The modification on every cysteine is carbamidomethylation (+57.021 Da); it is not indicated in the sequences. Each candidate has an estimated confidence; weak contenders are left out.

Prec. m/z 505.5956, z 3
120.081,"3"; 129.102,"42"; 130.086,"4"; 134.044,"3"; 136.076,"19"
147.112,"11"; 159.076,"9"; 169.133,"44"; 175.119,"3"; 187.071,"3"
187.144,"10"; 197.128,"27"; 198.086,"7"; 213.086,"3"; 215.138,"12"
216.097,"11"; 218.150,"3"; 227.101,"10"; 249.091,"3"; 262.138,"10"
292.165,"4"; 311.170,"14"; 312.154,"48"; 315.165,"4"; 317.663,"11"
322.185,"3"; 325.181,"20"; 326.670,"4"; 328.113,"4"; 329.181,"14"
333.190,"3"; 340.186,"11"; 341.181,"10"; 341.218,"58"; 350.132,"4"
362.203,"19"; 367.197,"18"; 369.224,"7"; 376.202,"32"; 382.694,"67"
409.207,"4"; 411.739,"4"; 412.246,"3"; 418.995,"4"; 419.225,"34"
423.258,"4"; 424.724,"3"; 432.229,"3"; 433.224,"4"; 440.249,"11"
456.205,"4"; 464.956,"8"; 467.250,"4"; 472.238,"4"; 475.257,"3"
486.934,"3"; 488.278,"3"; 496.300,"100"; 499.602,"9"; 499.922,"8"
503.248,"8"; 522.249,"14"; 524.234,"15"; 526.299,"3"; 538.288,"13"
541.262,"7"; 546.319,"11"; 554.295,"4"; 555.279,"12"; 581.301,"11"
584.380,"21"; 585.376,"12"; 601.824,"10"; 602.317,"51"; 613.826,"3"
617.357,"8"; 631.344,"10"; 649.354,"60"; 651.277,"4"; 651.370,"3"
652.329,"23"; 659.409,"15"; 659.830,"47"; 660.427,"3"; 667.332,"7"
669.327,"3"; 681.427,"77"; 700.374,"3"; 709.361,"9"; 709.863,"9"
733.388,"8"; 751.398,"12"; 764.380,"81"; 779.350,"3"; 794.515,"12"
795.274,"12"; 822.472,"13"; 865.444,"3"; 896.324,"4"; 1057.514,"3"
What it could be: {"PVDPDKVPELYKD": "near certain, 99%"}
Chemical formula: C69H107N15O23; Theoretical neutral mass: 1513.7664 Da; Precursor error: -1.0 ppm; Bonds covered: 11 of 12; Source protein: Fibroblast growth factor 9 (FGF9, P31371)
Peak labels:
mz,ion
134.044,y1
136.076,immonium Y
169.133,a2
197.128,b2
213.086,int(DP)
227.101,int(PE)
262.138,y2
292.165,int(YK)
312.154,b3
317.663,b6-H2O^2
326.670,b6^2
328.113,int(DPD)
340.186,int(PEL)
341.181,int(PDK)
367.197,b7-H2O^2
376.202,b7^2
382.694,y6^2
409.207,b4
424.724,b8^2
432.229,y7^2
440.249,int(PDKV)
456.205,int(DPDK)
499.922,parent-NH3^3
503.248,int(PELY)
524.234,b5
538.288,y4
602.317,y10^2
631.344,int(PELYK)
652.329,b6
659.830,y11^2
667.332,y5
709.361,y12^2
709.863,y12^2 M+1
733.388,b7-H2O
751.398,b7
764.380,y6

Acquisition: Source organism: Homo sapiens. The peptide ions were fragmented by HCD.